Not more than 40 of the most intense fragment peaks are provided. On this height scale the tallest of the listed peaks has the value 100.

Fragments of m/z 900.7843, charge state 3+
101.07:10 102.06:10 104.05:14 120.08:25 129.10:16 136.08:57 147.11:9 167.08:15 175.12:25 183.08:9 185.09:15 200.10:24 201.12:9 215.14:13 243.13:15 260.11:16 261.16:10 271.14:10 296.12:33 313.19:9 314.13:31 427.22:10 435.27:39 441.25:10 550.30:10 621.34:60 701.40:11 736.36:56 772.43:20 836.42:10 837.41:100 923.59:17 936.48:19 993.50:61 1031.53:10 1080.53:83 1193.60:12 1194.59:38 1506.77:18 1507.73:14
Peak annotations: 175.12 -> y1, 435.27 -> y3, 550.30 -> y4, 621.34 -> y5, 736.36 -> y6, 837.41 -> y7, 936.48 -> y8, 993.50 -> y9, 1080.53 -> y10, 200.10 -> b2, 271.14 -> b3, 441.25 -> b5, 701.40 -> b7, 772.43 -> b8, 1031.53 -> b10, 1194.59 -> b11, 1507.73 -> b14, 183.08 -> b2-NH3, 167.08 -> int PS-H2O, 185.09 -> int PS, 201.12 -> int IS, 215.14 -> int EI-CO, 243.13 -> int EI, 260.11 -> int MQ, 261.16 -> int LF, 296.12 -> int PSE-H2O, 314.13 -> int PSE, 427.22 -> int PSEI, 101.07 -> Q immonium, 102.06 -> E immonium, 104.05 -> M immonium, 120.08 -> F immonium, 136.08 -> Y immonium
Call: AQAGLFLAMQYPSEISGVTN(+0.98)ADFLR
Confidence in the match: 99%
Also possible: n/a
Molecular formula: C121H186N30O38S | Calculated mass: 2699.3265 Da | Intensity explained: 91% | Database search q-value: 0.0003 | Precursor neutral mass: 2699.331 Da | Order not shown by the fragments: A1-Q2, G4-L5, F6-L7, M9-Q10, P12-E14, F23-L24

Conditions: The biological material was derived from Bacillus subtilis subsp. subtilis str. 168. Recorded for this sample: strain: 168. enzyme=trypsin. Recorded on Q Exactive.